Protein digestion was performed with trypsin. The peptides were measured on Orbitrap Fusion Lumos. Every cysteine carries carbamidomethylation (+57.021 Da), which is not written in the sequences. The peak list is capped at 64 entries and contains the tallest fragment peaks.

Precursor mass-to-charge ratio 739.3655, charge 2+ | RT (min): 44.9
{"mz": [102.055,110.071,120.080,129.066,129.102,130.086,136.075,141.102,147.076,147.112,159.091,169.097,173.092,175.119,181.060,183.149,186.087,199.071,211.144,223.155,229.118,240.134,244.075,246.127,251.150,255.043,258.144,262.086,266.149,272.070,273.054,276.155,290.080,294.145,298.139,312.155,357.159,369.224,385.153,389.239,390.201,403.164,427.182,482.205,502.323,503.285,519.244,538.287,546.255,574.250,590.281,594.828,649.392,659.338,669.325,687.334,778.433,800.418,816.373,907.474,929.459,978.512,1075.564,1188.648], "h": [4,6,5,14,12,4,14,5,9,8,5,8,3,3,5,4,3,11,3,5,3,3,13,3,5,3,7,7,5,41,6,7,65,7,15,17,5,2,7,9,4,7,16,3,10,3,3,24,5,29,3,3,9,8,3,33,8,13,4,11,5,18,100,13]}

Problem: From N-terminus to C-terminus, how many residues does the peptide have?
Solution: The peptide has 12 residues.

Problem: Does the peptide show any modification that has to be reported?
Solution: No modifications to list.

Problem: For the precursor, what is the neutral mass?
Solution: Take the m/z, subtract 1.00728, multiply what remains by 2, and you get 1476.716 Da.

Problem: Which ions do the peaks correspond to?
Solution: 147.112 is y1 +K | 276.155 is y2 +E | 389.239 is y3 +I | 502.323 is y4 +I | 649.392 is y5 +F | 778.433 is y6 +E | 907.474 is y7 +E | 978.512 is y8 +A | 1075.564 is y9 +P | 538.287 is y9++ | 1188.648 is y10 +L | 594.828 is y10++ | 290.080 is b2 +EC | 403.164 is b3 +L | 129.102 is y1-H2O | 130.086 is y1-NH3 | 258.144 is y2-H2O | 272.070 is b2-H2O | 385.153 is b3-H2O | 482.205 is b4-H2O | 102.055 is a1 | 262.086 is a2 | 141.102 is internal PA-CO | 169.097 is internal PA | 183.149 is internal LP-CO | 211.144 is internal LP | 298.139 is internal PAE | 390.201 is internal EFI | 427.182 is internal PAEE | 503.285 is internal EFII | 519.244 is internal EEFI | 574.250 is internal PAEEF | 687.334 is internal PAEEFI | 120.080 is immonium F

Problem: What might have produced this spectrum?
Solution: ECLPAEEFIIEK (firm, 99%)

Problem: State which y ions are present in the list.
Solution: y1, y2, y3, y4, y5, y6, y7, y8, y9 and y10.

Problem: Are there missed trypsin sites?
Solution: No.

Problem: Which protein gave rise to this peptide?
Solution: OmpA-like domain-containing protein (CLI71_07180, A0A2A6EFB3), residues 330 to 341 (shared; other genes: 13).